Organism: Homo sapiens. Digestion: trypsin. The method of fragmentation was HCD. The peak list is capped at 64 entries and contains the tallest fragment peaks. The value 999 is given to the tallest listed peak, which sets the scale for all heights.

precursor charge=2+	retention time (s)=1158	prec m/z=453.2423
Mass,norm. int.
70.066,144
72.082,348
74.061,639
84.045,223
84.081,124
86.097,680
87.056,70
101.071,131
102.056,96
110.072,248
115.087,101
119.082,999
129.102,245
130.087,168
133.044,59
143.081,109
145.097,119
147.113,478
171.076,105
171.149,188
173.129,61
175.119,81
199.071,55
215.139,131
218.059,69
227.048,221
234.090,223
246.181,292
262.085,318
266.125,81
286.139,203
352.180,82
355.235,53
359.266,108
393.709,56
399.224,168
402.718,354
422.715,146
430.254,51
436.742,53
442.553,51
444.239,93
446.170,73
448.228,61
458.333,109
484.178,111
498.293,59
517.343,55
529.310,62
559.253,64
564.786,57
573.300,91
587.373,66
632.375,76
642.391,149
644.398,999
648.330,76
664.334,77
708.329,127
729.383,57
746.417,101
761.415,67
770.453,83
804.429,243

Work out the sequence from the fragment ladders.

The 2+ precursor ion, m/z 453.2423, has neutral mass 904.470 Da.

y ladder, starting at 19.018 for water plus a proton, read from the C-terminus:
y1 147.113: +128.095 = K
y2 246.181: +99.068 = V
y3 359.266: +113.085 = L/I
y4 458.333: +99.067 = V
y5 587.373: +129.040 = E
y6 644.398: +57.025 = G
y7 804.429: +160.031 = C(+57.02)
MH+ minus the last y ion: 101.05 = T

Matched peptide: TC[+57.0215]GEVIVK. Calculated mass: 904.469 Da. These steps cannot tell L from I.

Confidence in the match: 0.99
Fragment annotation:
m/z 72.08: immonium V
m/z 74.06: a1
m/z 84.05: immonium E-H2O
m/z 84.08: immonium K-NH3
m/z 86.10: immonium L/I
m/z 102.06: immonium E
m/z 129.10: y1-H2O
m/z 130.09: y1-NH3
m/z 133.04: immonium C(cam)
m/z 147.11: y1
m/z 218.06: int C[+57.0215]G
m/z 234.09: a2
m/z 246.18: y2
m/z 262.09: b2
m/z 286.14: int GEV
m/z 359.27: y3
m/z 393.71: y7-H2O^2+
m/z 399.22: int GEVI
m/z 402.72: y7^2+
m/z 444.24: precursor-H2O^2+
m/z 446.17: int C[+57.0215]GEV
m/z 458.33: y4
m/z 587.37: y5
m/z 644.40: y6
m/z 804.43: y7